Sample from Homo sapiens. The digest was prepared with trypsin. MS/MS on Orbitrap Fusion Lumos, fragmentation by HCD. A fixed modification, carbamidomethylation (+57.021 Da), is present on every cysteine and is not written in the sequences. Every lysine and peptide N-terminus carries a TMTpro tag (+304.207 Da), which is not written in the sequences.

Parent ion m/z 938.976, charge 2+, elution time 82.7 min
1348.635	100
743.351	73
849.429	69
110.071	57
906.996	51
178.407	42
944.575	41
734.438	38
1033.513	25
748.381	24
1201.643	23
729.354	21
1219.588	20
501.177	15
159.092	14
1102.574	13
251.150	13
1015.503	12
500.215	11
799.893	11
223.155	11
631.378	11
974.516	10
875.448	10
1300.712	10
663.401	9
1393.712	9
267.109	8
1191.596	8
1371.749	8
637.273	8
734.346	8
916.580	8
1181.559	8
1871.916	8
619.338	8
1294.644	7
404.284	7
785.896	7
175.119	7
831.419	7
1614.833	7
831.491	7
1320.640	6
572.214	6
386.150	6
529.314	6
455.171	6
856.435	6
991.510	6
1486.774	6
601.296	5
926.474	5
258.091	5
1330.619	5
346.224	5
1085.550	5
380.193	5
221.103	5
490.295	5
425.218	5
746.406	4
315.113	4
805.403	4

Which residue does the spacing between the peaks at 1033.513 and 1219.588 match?
For a gap of 186.075, the match is tryptophan (W), with residue mass 186.079.

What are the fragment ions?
[(110.071, "Imm-H"), (159.092, "Imm-W"), (223.155, "internal-HI-CO"), (251.150, "internal-HI"), (267.109, "internal-EH"), (380.193, "internal-EHI"), (490.295, "b(2)"), (500.215, "internal-PSWE"), (529.314, "y(4)"), (619.338, "b(3)"), (637.273, "internal-PSWEH"), (734.346, "b(10)-H2O²⁺"), (743.351, "b(10)²⁺"), (748.381, "b(4)"), (799.893, "b(11)²⁺"), (831.419, "b(5)-H2O"), (849.429, "b(5)"), (856.435, "b(12)²⁺"), (1015.503, "b(7)-H2O"), (1033.513, "b(7)"), (1191.596, "a(8)"), (1219.588, "b(8)"), (1320.640, "a(9)"), (1330.619, "b(9)-H2O"), (1348.635, "b(9)")]

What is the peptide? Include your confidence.
GQEETPSWEHILF, probability 99%

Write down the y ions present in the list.
y4.

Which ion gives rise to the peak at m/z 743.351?
m/z 743.351 represents b(10)²⁺, namely the first 10 residues (GQEETPSWEH), charge 2+.

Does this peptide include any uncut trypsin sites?
Zero missed sites.